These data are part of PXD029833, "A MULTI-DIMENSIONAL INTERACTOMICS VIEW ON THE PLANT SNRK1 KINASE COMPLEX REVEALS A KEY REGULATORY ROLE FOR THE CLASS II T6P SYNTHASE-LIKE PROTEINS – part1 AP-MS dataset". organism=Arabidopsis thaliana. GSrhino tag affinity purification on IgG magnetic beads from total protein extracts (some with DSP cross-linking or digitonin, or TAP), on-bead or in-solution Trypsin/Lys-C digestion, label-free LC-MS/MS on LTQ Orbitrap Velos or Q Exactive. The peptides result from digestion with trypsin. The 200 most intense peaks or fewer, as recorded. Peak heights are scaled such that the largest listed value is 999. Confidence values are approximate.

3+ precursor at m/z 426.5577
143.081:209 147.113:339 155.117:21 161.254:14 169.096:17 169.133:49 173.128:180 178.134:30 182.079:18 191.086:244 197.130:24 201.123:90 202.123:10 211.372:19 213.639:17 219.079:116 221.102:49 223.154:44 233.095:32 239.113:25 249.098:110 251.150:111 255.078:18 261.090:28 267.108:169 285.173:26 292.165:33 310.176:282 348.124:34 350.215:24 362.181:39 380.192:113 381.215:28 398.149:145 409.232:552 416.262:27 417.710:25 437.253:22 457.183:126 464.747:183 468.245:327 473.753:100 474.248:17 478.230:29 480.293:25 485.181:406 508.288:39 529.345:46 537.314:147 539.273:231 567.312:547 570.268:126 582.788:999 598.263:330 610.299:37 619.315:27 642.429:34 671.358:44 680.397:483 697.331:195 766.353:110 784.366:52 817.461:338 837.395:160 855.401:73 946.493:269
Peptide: LSMEHIVSAYK, 0.99
Chemical formula: C57H92N14O17S
Theoretical neutral mass: 1276.6486 Da
Precursor error: +2.1 ppm
Bonds covered: 10 of 10
Neutral mass: 1276.651 Da
Matched peaks:
  147.113 y1
  173.128 a2
  191.086 internal SM-CO
  201.123 b2
  202.123 b2 13C
  219.079 internal SM
  223.154 internal HI-CO
  233.095 internal ME-CO
  239.113 internal EH-CO
  249.098 internal EH-H2O
  251.150 internal HI
  261.090 internal ME
  267.108 internal EH
  292.165 y2-H2O
  310.176 y2
  348.124 internal SME
  362.181 internal EHI-H2O
  380.192 internal EHI
  381.215 y3
  398.149 internal MEH
  409.232 y7++
  437.253 internal HIVS
  464.747 y8-H2O++
  468.245 y4
  473.753 y8++
  485.181 internal SMEH
  539.273 y9++
  567.312 y5
  570.268 a5
  582.788 y10++
  598.263 b5
  680.397 y6
  817.461 y7
  946.493 y8